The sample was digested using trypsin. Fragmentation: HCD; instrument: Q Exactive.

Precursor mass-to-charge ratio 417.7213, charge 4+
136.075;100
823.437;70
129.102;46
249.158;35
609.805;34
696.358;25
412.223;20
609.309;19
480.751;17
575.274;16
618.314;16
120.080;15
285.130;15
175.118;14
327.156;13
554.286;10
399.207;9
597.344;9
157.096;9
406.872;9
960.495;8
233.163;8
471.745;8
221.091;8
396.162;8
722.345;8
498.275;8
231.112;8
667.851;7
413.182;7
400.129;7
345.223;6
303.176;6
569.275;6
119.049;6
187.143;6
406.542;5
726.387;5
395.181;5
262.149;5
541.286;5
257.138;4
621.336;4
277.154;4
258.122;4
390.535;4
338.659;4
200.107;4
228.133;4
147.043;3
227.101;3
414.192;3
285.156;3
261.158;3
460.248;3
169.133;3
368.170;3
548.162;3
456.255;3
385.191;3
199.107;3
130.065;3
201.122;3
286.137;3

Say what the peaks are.
399.207 y4 | 200.107 y4++ | 498.275 y5 +V | 597.344 y6 +V | 726.387 y7 +E | 823.437 y8 +P | 412.223 y8++ | 960.495 y9 +H | 480.751 y9++ | 554.286 y10++ +F | 618.314 y11++ +Q | 667.851 y12++ +V | 696.358 y13++ +G | 277.154 b2 +LY | 471.745 b8++ | 157.096 y2-H2O | 609.309 y11-H2O++ | 609.805 y11-NH3++ | 249.158 a2 | 221.091 YG internal | 285.156 GVQ internal | 120.080 immonium F | 136.075 immonium Y

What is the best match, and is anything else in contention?
LYGVQFHPEVVHSVG
Confidence: fairly high
Close rivals: none

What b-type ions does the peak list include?
b2 and b8.

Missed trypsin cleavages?
It has none.

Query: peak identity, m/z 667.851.
For m/z 667.851, the assignment is y12++: the last 12 residues (VQFHPEVVHSVG), charge 2+.

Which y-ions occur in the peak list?
y4, y5, y6, y7, y8, y9, y10, y11, y12 and y13.